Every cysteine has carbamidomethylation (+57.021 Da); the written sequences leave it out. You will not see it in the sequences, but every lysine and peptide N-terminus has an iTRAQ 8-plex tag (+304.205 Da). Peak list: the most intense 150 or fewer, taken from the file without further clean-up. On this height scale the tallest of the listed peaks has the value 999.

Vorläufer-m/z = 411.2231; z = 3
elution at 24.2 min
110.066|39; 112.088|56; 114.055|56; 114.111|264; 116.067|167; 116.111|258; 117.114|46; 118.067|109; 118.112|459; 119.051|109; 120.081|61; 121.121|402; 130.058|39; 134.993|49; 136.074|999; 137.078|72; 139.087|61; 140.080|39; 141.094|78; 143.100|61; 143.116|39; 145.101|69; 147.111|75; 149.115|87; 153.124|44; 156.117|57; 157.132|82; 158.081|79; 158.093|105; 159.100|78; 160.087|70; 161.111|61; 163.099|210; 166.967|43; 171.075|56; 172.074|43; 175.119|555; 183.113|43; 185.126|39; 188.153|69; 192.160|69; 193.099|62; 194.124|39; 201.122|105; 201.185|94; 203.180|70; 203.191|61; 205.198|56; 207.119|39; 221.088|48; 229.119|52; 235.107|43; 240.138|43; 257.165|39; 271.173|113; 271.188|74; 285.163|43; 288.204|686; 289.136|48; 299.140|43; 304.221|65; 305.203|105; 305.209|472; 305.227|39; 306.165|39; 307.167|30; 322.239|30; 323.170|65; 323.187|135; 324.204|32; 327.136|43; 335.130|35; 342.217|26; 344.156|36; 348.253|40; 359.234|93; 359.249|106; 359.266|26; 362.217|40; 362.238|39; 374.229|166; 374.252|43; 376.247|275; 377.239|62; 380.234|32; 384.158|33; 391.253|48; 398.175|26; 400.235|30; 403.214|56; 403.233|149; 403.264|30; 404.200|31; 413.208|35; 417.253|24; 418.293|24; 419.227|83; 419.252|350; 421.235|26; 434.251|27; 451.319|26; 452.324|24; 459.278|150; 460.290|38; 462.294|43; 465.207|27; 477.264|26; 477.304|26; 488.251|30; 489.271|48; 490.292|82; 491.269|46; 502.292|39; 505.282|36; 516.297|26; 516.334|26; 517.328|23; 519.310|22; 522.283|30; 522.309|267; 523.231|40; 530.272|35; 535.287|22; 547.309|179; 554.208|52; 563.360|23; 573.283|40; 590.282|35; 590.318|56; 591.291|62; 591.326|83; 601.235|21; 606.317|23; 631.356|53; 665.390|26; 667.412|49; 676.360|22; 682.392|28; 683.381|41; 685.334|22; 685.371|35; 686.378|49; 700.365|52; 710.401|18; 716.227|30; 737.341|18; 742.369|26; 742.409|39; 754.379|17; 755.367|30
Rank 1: NAGYYALR
Confidence in the match: 90%
Modified residues: only the fixed ones
Mass error: -15.3 ppm
Explained intensity: 42%
Precursor neutral mass: 1230.647 Da
Stretches of unproven order: none
Peaks accounted for: Y immonium at 136.07; y2 at 288.20; y1 at 175.12; tag reporter at 118.11; tag reporter at 121.12; b1 at 419.25; y4 at 522.31; tag reporter at 114.11; tag reporter at 116.11; b3 at 547.31; y2-NH3 at 271.17; y1-NH3 at 158.09; y3 at 359.23; b2 at 490.29; Y immonium 13C at 137.08; R-NH3 immonium at 112.09; tag reporter at 117.11; a2 at 462.29; y4-NH3 at 505.28; y5 at 685.37; internal GYY at 384.16; y3-NH3 at 342.22; a3 at 519.31

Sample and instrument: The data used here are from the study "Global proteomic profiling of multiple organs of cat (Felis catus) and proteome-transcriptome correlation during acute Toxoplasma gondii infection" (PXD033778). Species: Felis catus. Conditions of this sample: time: 7 days post-infection. Digestion enzyme: trypsin. Instrument used: TripleTOF 5600.